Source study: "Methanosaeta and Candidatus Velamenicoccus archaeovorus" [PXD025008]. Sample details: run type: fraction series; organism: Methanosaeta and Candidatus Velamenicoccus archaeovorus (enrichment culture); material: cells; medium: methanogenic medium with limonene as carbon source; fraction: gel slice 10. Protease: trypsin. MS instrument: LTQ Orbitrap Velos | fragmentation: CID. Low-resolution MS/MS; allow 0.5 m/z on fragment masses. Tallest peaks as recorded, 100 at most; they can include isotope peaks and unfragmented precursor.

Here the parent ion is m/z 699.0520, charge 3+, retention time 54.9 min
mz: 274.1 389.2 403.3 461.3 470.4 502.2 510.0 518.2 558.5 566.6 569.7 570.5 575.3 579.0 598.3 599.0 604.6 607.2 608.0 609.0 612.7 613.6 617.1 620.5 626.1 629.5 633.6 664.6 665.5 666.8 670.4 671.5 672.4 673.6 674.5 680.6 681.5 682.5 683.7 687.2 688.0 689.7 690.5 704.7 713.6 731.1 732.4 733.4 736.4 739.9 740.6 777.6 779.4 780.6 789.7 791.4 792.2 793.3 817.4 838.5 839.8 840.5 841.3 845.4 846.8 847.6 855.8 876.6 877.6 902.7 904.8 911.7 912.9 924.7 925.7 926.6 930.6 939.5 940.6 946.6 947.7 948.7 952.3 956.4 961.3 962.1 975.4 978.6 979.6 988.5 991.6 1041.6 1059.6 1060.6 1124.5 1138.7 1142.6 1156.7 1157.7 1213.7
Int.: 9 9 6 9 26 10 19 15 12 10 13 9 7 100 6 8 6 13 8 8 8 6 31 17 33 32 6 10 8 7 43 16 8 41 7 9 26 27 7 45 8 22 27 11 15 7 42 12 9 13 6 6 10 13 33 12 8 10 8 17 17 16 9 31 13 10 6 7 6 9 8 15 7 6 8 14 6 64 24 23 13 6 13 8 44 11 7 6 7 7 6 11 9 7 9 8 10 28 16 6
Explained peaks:
mz,ion
579.0,y10^2
939.5,b9
961.3,b18^2
670.4,b6
732.4,y6
673.6,b13-18^2
789.7,b15^2
626.1,b12^2
629.5,y11^2
845.4,y7
1156.7,y10
682.5,b13^2
470.4,b9^2
940.6,b9 M+1
946.6,y8
838.5,b8
1157.7,y10 M+1
671.5,b6 M+1
911.7,b17^2
713.6,y13^2
518.2,y4
780.6,b15-18^2
739.9,b14^2
947.7,y8 M+1
733.4,y6 M+1
1059.6,y9
461.3,b9-18^2
274.1,y2
731.1,b14-18^2
575.3,b11^2
1060.6,y9 M+1
403.3,y3
Call: RIASIEPATPLTLDVDEVR
Probability correct: 0.99
PTMs: none
Chemical formula: C91H155N25O31
Error: +1.0 ppm
Share of listed intensity explained: 52%
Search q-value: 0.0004
Order not shown by the fragments: R1-E6, P7-A8